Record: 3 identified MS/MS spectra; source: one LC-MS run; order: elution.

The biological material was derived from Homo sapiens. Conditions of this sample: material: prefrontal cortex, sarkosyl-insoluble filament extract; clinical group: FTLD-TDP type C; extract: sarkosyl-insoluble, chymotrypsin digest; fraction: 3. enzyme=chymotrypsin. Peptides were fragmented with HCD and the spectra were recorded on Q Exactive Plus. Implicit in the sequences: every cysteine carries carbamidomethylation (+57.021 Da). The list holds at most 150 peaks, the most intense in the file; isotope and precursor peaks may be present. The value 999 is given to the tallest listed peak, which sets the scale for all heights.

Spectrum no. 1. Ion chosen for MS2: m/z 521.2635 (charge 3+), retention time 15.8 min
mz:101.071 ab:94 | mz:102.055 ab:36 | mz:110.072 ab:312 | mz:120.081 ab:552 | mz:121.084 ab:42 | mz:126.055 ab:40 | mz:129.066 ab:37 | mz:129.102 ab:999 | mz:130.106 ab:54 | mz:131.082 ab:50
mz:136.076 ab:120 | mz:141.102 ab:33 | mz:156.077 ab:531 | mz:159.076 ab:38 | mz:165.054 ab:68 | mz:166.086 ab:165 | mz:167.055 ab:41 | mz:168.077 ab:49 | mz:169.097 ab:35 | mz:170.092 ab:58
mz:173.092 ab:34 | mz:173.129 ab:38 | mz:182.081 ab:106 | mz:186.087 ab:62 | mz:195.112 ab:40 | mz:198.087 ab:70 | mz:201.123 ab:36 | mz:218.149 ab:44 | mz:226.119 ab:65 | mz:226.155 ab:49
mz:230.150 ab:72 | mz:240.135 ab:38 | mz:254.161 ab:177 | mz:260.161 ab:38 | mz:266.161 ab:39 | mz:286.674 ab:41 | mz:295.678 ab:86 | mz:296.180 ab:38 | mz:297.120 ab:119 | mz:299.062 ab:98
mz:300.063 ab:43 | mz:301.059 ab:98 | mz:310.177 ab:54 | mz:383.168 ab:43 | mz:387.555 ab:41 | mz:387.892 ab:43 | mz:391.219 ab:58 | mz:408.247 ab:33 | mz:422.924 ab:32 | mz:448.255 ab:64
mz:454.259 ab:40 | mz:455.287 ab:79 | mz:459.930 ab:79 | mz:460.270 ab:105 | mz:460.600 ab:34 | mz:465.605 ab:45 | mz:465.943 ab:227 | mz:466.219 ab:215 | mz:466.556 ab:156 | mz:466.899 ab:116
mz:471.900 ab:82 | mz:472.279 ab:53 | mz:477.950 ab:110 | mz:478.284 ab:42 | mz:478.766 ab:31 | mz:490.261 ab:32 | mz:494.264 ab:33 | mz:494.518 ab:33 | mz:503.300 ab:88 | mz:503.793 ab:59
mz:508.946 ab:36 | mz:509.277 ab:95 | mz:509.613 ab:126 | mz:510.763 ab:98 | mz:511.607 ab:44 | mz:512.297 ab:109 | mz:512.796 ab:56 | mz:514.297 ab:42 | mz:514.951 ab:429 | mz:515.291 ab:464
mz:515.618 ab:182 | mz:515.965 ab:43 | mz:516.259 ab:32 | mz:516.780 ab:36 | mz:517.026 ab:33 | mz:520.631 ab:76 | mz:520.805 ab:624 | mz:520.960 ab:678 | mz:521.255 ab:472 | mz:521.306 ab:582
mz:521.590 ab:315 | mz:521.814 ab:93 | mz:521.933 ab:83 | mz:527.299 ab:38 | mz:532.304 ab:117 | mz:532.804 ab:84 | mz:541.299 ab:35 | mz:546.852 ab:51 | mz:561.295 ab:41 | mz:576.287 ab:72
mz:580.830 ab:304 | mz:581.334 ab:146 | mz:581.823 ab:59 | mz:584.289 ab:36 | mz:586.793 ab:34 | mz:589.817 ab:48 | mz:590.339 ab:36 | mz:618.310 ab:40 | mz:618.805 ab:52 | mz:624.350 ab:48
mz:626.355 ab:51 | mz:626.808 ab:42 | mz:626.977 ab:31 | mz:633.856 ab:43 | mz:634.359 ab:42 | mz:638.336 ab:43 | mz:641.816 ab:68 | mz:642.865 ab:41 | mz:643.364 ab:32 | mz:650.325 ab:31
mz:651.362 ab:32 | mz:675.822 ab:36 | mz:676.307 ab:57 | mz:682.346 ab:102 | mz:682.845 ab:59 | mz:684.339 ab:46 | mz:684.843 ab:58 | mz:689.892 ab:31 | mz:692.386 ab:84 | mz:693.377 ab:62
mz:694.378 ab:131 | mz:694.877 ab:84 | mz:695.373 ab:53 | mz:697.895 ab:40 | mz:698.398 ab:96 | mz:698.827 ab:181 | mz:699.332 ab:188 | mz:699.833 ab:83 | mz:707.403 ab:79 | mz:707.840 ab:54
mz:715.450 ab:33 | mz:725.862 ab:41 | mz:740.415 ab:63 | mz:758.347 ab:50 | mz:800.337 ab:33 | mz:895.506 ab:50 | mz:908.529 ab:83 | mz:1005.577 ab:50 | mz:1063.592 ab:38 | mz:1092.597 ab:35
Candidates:
  RPHKATAEEMTKY (confidence 90%)
Calculated mass: 1560.7719 Da; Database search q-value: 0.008; Order taken from the database: R1-P2, T6-E9
Assignments: imm. E (102.055), imm. H (110.072), imm. Y (136.076), y1 (182.081), b2 (254.161), b4++ (260.161), b5-H2O++ (286.674), b5++ (295.678), b5++ isotope (296.180), y2 (310.177), b3 (391.219), b9++ (510.763), b10++ (576.287), b11++ (626.808), b12-NH3++ (682.346), b12-NH3++ isotope (682.845)

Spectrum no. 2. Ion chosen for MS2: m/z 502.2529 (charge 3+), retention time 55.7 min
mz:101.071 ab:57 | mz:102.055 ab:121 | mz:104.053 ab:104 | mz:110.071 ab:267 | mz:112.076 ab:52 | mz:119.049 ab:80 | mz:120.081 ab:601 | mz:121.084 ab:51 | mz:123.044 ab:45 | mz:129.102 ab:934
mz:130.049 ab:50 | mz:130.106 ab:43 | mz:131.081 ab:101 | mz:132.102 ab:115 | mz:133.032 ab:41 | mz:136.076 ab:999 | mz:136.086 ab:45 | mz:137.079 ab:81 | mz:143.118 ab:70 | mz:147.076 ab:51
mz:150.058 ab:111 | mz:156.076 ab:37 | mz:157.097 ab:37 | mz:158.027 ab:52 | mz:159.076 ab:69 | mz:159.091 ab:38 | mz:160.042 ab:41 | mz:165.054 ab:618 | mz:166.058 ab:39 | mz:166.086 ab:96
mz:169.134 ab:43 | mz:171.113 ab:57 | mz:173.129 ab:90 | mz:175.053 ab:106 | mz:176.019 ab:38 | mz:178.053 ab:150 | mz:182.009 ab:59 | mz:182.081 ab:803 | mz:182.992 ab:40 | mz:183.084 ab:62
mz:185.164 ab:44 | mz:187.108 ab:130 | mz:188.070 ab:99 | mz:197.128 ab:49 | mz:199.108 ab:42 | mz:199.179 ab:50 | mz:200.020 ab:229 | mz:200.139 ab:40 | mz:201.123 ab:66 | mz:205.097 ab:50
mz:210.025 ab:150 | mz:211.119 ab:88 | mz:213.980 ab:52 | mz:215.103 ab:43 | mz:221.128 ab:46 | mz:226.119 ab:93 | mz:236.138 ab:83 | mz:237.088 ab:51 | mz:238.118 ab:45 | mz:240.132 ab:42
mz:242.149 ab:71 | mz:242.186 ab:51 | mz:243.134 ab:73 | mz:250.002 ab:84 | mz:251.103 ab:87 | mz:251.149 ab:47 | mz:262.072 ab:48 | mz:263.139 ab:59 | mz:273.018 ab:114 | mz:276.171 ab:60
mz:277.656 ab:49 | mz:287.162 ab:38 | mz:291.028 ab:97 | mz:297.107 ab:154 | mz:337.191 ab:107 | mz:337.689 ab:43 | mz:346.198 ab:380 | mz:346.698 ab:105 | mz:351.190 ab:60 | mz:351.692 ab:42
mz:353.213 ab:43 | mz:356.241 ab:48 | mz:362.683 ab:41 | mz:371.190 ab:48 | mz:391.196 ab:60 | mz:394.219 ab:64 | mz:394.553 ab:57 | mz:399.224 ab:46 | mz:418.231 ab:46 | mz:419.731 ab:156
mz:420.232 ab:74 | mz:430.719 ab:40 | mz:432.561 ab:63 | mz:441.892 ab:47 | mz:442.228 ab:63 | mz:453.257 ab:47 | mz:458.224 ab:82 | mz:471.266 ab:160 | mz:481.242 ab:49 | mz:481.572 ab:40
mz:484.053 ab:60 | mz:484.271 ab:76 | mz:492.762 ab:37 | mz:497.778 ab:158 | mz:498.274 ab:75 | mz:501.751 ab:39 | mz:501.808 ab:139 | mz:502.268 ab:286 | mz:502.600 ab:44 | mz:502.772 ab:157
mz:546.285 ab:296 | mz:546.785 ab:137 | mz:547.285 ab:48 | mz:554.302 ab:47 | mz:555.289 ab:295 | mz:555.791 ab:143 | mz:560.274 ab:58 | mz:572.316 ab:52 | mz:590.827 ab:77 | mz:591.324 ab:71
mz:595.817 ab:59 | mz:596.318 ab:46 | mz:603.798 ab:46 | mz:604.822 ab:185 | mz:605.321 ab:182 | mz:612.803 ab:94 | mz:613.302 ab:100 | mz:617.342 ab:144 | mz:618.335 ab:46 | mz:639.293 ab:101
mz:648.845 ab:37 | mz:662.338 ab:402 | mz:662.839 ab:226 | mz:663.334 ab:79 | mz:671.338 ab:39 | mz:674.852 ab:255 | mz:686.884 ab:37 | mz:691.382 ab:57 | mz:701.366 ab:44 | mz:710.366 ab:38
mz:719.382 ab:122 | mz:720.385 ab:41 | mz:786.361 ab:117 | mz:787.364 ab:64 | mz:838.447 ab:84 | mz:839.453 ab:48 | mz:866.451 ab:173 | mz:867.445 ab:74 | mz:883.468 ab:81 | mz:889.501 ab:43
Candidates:
  ARKDTFFKDVDY (confidence 99%)
Calculated mass: 1503.7358 Da; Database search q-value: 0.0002; Order taken from the database: A1-K3
Assignments: imm. F (120.081), imm. F isotope (121.084), imm. Y (136.076), imm. Y isotope (137.079), y1 (182.081), y1 isotope (183.084), int(DV-CO) (187.108), b2-NH3 (211.119), int(DV) (215.103), b4++ (236.138), int(FK) (276.171), b5-H2O++ (277.656), y2 (297.107), b6-H2O++ (351.190), b6-H2O++ isotope (351.692), b3 (356.241), int(FKD) (391.196), b4-H2O (453.257), int(KDVD) (458.224), b4 (471.266), b8++ (497.778), b9-H2O++ (546.285), b9-H2O++ isotope (546.785), b9-H2O++ 2nd isotope (547.285), b5-H2O (554.302), b9++ (555.289), b9++ isotope (555.791), b5 (572.316), b10-H2O++ (595.817), b10-H2O++ isotope (596.318), b10++ (604.822), b10++ isotope (605.321), y5 (639.293), b11++ (662.338), b11++ isotope (662.839), b6-H2O (701.366), b6 (719.382), b6 isotope (720.385), y6 (786.361), y6 isotope (787.364), b7 (866.451)

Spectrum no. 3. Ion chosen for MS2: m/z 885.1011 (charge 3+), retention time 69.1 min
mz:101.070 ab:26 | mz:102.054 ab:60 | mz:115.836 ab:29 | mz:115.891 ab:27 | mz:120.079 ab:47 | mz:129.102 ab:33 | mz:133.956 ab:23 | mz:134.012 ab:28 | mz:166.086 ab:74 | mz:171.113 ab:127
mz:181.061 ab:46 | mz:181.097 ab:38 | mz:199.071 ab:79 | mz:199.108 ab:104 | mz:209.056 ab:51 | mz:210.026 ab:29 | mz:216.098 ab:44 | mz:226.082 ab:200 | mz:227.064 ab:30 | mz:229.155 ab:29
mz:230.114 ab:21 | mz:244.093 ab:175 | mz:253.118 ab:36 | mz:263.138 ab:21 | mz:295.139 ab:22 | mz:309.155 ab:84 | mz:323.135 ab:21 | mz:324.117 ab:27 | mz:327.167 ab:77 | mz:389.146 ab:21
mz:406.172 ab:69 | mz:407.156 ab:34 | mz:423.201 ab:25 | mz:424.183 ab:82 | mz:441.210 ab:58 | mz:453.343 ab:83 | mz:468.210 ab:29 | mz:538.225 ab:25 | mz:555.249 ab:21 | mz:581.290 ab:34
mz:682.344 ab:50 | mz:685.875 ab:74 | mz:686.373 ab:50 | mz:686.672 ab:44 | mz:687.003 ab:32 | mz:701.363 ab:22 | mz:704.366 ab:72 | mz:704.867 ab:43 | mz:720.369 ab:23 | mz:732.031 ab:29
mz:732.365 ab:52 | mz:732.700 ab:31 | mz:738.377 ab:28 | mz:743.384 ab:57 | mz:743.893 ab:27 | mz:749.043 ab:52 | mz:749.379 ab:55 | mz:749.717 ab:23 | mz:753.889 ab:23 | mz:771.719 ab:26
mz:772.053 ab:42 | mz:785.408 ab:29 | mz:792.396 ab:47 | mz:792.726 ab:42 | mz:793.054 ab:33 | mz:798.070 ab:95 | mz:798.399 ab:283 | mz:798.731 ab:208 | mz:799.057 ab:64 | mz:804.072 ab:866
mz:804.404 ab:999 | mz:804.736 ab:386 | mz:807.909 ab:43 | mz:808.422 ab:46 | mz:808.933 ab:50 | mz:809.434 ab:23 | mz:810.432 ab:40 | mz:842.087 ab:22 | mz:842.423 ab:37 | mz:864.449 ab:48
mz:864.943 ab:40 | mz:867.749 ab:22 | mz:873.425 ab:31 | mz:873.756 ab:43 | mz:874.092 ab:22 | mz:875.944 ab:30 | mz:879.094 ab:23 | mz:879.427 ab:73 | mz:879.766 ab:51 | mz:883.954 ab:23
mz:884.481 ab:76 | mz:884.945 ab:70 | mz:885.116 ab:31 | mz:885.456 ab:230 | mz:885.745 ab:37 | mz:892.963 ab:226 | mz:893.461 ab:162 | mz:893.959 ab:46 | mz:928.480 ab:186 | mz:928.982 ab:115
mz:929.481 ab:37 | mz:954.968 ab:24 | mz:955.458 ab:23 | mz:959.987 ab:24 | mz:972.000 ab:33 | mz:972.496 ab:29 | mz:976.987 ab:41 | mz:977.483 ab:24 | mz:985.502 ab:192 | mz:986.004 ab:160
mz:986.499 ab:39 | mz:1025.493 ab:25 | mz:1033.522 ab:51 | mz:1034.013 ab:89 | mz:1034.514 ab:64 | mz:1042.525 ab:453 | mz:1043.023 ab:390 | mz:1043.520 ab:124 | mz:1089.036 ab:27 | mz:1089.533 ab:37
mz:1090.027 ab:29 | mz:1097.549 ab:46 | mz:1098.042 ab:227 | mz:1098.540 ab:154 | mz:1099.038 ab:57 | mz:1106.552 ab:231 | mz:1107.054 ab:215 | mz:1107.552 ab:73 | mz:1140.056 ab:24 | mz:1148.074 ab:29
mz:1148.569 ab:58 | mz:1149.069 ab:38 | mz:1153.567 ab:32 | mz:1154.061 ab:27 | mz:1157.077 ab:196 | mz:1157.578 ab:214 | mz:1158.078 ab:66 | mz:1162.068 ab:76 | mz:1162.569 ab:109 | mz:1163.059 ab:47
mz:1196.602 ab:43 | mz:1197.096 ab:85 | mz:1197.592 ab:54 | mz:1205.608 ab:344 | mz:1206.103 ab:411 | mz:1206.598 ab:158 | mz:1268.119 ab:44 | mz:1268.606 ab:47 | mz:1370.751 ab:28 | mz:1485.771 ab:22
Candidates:
  ENPTQNNAGLEDFERKKTLGTGSF (confidence 99%)
Calculated mass: 2652.2780 Da; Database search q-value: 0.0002; Order taken from the database: F13-K16, G20-G22
Assignments: imm. Q (101.070), a1 (102.054), imm. F (120.079), y1 (166.086), int(GL) (171.113), int(PT-H2O) (181.097), int(PT) (199.108), a2 (216.098), b2-H2O (226.082), b2-NH3 (227.064), int(TQ) (230.114), b2 (244.093), y2 (253.118), int(PTQ-H2O) (309.155), b3-H2O (323.135), b3-NH3 (324.117), int(PTQ) (327.167), b4-H2O (424.183), int(NPTQ) (441.210), y5 (468.210), int(PTQNN) (555.249), y6 (581.290), y7 (682.344), y12++ (685.875), y12++ isotope (686.373), y13++ (743.384), y21+++ (771.719), y21+++ isotope (772.053), y22+++ (804.072), y22+++ isotope (804.404), y22+++ 2nd isotope (804.736), y14++ (807.909), y8 (810.432), y23+++ (842.087), y23+++ isotope (842.423), y15++ (864.449), precursor-H2O+++ (879.094), precursor-NH3+++ (879.427), precursor-NH3+++ isotope (879.766), y16++ (892.963), y16++ isotope (893.461), y16++ 2nd isotope (893.959), y17++ (928.480), y17++ isotope (928.982), y17++ 2nd isotope (929.481), y18-NH3++ (976.987), y18-NH3++ isotope (977.483), y18++ (985.502), y18++ isotope (986.004), y18++ 2nd isotope (986.499), y19-H2O++ (1033.522), y19-NH3++ (1034.013), y19-NH3++ isotope (1034.514), y19++ (1042.525), y19++ isotope (1043.023), y19++ 2nd isotope (1043.520), y20-H2O++ (1097.549), y20-NH3++ (1098.042), y20-NH3++ isotope (1098.540), y20-NH3++ 2nd isotope (1099.038), y20++ (1106.552), y20++ isotope (1107.054), y20++ 2nd isotope (1107.552), y21-H2O++ (1148.074), y21-NH3++ (1148.569), y21-NH3++ isotope (1149.069), y21++ (1157.077), y21++ isotope (1157.578), y21++ 2nd isotope (1158.078), y22-H2O++ (1196.602), y22-NH3++ (1197.096), y22-NH3++ isotope (1197.592), y22++ (1205.608), y22++ isotope (1206.103), y22++ 2nd isotope (1206.598), y12 (1370.751), y13 (1485.771)